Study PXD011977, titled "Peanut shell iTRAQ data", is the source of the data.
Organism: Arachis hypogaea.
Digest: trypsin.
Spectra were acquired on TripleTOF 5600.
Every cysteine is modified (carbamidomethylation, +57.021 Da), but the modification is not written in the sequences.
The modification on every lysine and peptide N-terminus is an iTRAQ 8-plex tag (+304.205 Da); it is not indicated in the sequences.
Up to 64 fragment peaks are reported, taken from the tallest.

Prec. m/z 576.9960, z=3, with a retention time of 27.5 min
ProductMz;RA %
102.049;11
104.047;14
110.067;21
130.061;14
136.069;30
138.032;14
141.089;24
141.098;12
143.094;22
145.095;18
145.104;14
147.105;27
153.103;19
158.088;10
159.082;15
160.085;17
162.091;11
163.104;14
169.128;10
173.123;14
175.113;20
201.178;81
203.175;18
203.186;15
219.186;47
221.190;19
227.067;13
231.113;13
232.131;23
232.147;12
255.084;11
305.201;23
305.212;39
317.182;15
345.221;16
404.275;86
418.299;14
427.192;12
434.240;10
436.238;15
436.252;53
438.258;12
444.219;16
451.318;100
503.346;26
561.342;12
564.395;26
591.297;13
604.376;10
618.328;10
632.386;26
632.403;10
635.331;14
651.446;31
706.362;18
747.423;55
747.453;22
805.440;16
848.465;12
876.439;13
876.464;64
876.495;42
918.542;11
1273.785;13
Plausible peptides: {"VVEDEMASLK": 0.99}
Molecular formula: C61[13C]14H129N17[15N]2O24S | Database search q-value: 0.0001 | Stretches of unproven order: M6-A7
Peaks accounted for: [(305.212, "cleaved tag"), (404.275, "b(1)"), (451.318, "y(1)"), (503.346, "b(2)"), (564.395, "y(2)"), (632.386, "b(3)"), (651.446, "y(3)"), (747.423, "b(4)"), (848.465, "a(5)"), (876.464, "b(5)")]